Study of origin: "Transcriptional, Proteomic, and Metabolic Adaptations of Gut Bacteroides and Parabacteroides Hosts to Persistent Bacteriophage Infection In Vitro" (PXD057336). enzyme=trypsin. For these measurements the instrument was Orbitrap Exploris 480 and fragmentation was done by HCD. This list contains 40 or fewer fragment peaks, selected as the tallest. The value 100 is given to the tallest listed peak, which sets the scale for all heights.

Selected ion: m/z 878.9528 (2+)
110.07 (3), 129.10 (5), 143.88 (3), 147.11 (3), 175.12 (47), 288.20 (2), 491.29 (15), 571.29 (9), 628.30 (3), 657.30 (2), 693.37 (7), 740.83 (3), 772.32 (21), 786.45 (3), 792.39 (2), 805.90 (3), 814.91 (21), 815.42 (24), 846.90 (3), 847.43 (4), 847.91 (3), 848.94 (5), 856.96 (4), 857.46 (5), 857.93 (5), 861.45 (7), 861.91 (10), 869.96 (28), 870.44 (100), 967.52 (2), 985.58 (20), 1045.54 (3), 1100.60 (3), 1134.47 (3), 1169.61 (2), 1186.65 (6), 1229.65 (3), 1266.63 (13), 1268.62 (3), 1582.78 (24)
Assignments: y1 +R at 175.12, y8 at 786.45, y10 +KA at 985.58, y11 +D at 1100.60, y12 +E at 1229.65, y13²⁺ +R at 693.37, b6 at 657.30, b7 +D at 772.32, b13²⁺ at 628.30, b16 +LVD at 1582.78, parent-H2O²⁺ at 869.96, parent-NH3²⁺ at 870.44
Peptide: NGAEREDKAAAAALVDR
Reliability: 0.90
PTMs: none
Molecular formula: C71H121N25O27
Calculated mass: 1755.8864 Da
Matched intensity: 60%
Backbone bonds with an ion: 7 of 16